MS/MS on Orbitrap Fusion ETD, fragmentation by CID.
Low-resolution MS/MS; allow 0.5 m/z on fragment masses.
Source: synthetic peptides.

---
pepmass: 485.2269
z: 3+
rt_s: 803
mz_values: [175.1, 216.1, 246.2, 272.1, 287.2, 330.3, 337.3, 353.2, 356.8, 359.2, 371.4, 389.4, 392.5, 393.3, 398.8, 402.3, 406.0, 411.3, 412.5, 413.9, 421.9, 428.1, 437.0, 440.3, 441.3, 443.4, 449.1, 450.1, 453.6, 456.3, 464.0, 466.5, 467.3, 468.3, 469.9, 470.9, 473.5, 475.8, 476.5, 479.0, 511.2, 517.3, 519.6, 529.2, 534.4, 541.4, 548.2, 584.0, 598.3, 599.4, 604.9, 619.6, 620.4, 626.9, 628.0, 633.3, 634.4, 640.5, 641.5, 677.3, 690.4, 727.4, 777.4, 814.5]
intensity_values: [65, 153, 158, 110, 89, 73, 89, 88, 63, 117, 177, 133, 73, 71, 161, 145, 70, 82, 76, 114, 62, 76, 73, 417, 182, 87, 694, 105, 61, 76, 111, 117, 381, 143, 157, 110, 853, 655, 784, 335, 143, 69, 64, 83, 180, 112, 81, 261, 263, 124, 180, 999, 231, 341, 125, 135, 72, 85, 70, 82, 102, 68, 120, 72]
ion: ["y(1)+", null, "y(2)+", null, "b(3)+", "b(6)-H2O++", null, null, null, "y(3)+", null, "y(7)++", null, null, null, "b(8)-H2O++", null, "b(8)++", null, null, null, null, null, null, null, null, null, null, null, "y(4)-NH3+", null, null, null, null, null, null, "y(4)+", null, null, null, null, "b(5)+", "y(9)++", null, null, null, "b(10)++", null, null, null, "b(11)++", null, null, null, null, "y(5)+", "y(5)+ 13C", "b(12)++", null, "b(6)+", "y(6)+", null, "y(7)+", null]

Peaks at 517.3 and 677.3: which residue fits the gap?
Taking the difference yields 160.0, in agreement with cysteine (C) with carbamidomethylation, residue mass 160.0.

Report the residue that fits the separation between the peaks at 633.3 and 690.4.
A gap of 57.1 fits glycine (G), residue mass 57.0.

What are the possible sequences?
{"KASETC(cam)SGC(cam)NIAR": 0.99}